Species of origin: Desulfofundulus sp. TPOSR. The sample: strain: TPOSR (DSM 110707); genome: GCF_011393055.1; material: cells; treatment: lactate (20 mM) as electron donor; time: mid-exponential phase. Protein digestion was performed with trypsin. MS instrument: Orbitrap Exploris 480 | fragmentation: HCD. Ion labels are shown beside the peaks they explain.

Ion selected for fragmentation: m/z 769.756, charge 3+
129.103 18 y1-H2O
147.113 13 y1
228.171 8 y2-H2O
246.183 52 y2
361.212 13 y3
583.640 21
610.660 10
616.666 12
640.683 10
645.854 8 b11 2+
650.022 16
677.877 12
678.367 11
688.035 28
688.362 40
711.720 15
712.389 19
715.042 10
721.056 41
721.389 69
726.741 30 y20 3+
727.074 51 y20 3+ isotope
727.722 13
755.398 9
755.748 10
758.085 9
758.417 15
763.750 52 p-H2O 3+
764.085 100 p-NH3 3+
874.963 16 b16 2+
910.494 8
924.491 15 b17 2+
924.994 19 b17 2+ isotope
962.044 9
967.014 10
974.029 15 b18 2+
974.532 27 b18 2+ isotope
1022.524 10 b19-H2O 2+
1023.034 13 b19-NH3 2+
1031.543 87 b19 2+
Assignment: EVRDTSLRVPHGESGKVVDVK - 90%
Mods: none | Chemical formula: C98H167N31O33 | Matched intensity: 58% | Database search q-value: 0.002 | From protein: DNA-directed RNA polymerase subunit beta (rpoB, A0A1M6LZP6) | Measured neutral mass: 2306.246 Da | Order taken from the database: V2-H11, G12-K16